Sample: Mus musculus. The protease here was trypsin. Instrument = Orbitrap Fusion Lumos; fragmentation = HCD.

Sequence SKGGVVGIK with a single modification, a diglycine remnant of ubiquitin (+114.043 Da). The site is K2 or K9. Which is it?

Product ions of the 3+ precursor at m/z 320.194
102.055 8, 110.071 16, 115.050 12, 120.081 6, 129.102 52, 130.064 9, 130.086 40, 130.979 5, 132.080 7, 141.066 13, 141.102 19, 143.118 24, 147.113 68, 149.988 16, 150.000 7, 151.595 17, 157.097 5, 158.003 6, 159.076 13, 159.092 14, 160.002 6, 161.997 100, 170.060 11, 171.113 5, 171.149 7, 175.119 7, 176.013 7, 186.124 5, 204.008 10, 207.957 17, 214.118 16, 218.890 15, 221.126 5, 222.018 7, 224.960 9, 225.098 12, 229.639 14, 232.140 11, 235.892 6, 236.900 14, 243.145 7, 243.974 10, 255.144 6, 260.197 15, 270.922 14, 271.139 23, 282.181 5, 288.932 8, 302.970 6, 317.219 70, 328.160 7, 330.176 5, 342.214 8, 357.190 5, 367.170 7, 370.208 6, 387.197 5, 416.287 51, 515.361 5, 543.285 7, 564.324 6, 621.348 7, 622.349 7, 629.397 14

Assigned site K2: SK(gg)GGVVGIK. Take y1 at 147.113, y3 at 317.219 and y4 at 416.287: this evidence fits K2 and not K9.

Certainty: 99%
Ion assignments:
  147.113 y1
  260.197 y2
  317.219 y3
  416.287 y4
  515.361 y5
  629.397 y7
  330.176 b2
  387.197 b3
  543.285 b5
  129.102 y1-H2O
  130.086 y1-NH3
  214.118 int(GGV)
  357.190 int(K(gg)GG)